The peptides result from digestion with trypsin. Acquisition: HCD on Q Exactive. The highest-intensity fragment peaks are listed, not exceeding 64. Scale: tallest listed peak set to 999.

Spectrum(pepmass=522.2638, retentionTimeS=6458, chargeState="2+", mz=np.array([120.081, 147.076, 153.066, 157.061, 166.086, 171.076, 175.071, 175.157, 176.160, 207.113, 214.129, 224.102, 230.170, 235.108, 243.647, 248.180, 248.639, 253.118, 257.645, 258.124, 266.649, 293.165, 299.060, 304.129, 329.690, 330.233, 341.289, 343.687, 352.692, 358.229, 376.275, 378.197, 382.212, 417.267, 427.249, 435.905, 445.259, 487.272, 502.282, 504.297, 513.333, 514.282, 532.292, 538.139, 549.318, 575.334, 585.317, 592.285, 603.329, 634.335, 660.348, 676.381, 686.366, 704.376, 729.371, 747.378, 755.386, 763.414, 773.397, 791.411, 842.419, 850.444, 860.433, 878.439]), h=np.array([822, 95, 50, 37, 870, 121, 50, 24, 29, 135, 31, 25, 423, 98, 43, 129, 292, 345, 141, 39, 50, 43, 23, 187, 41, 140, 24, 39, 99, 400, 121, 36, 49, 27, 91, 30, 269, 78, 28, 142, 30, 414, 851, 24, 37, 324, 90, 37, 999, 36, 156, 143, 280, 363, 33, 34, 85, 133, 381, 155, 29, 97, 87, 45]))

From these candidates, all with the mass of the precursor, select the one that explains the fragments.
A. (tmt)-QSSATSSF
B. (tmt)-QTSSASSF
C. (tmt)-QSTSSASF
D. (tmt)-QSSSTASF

A - (tmt)-QSSATSSF. Matches among the b and y ions: 9 for A, 6 for B, 6 for C and 7 for D.

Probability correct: 99%
Peak identities: b4 = 603.329, y1 = 166.086, b3 = 532.292, Imm-F = 120.081, whole tag = 230.170, b3-18 = 514.282, b1 = 358.229, b6-18 = 773.397, b5 = 704.376, y2 = 253.118, a4 = 575.334, b5-18 = 686.366, b2 = 445.259, b6 = 791.411, a5 = 676.381, a3 = 504.297, a1 = 330.233, a6 = 763.414, y2-18 = 235.108, a7 = 850.444, int. SS-28 = 147.076, b2-18 = 427.249, b4-18 = 585.317, b7-18 = 860.433, int. SS = 175.071, b7 = 878.439, int. SS-18 = 157.061, a2 = 417.267